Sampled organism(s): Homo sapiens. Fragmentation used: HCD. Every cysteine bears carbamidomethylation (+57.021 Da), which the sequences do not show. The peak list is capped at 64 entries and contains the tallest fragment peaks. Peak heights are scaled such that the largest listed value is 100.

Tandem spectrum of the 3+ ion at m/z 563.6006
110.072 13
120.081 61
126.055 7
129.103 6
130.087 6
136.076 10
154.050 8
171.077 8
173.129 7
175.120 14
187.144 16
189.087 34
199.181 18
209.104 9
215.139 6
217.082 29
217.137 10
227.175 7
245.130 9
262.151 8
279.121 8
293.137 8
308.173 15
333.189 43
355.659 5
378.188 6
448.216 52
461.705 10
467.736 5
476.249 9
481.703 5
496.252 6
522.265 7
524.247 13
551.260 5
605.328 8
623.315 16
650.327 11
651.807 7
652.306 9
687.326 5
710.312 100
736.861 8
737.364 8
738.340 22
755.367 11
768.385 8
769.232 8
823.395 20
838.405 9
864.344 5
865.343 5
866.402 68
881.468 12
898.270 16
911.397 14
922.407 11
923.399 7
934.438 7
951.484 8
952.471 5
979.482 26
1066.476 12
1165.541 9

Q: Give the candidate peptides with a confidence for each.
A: SEVAHVDQLFDDASR
How sure: confident

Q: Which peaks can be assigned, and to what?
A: 710.312 = y6; 866.402 = b8; 120.081 = immonium F; 448.216 = y4; 333.189 = y3; 189.087 = a2; 217.082 = b2; 979.482 = b9; 738.340 = b7; 823.395 = y7; 623.315 = b6; 308.173 = int VAH; 175.120 = y1; 110.072 = immonium H; 524.247 = b5; 1066.476 = y9; 652.306 = y11++ M+1; 209.104 = int AH; 1165.541 = y10; 838.405 = a8; 262.151 = y2; 737.364 = y13++ M+1; 736.861 = y13++; 951.484 = a9; 651.807 = y11++; 496.252 = a5; 687.326 = y12++; 355.659 = y6++

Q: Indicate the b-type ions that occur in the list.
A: b2, b5, b6, b7, b8 and b9.

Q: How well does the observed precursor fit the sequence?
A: Compared with the calculated m/z (563.6007), the error amounts to -0.1 ppm.